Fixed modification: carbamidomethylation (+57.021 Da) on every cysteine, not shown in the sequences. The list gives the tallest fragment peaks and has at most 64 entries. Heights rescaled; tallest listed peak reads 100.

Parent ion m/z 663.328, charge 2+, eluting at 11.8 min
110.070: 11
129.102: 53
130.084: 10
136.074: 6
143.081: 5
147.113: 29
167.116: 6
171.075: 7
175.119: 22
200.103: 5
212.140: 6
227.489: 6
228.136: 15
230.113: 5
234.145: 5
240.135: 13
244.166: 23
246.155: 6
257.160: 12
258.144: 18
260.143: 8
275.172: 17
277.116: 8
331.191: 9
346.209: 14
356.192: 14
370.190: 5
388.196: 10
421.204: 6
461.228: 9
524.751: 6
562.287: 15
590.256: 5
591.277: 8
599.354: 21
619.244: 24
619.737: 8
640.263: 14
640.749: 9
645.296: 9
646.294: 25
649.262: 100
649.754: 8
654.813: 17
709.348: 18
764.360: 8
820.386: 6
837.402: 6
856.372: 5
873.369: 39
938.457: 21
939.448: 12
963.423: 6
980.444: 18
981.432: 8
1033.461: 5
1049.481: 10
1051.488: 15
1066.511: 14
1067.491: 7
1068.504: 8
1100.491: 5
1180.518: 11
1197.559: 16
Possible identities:
1. KMQTQFTDAQK (prob. 99%)
PTMs: none
Molecular formula: C56H92N16O19S
Calculated monoisotopic mass: 1324.6445 Da
Matched intensity: 42%
Backbone bonds with an ion: 10 of 10
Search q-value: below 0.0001
From protein: Desmoplakin (DSP, E1BKT9)
Protein positions: 617-627
Species: Bos taurus
Measured neutral mass: 1324.641 Da
Order not fixed by the main ion series: none
Identified fragments: 129.10 = y(1)-H2O, 130.08 = y(1)-NH3, 147.11 = y(1), 257.16 = y(2)-H2O, 258.14 = y(2)-NH3, 260.14 = b(2), 275.17 = y(2), 346.21 = y(3), 370.19 = b(3)-H2O, 388.20 = b(3), 461.23 = y(4), 524.75 = y(9)-H2O 2+, 562.29 = y(5), 654.81 = prec-NH3 2+, 709.35 = y(6), 820.39 = y(7)-NH3, 837.40 = y(7), 938.46 = y(8), 963.42 = b(8)-NH3, 980.44 = b(8), 1033.46 = b(9)-H2O, 1049.48 = y(9)-NH3, 1051.49 = b(9), 1066.51 = y(9), 1180.52 = y(10)-NH3, 1197.56 = y(10)

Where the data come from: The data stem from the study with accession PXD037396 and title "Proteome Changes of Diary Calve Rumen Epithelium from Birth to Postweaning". Material from Bos taurus was analysed. Experimental condition: strain: Holstein; material: rumen epithelium. The proteins had been digested by trypsin. Acquisition: HCD on Q Exactive HF.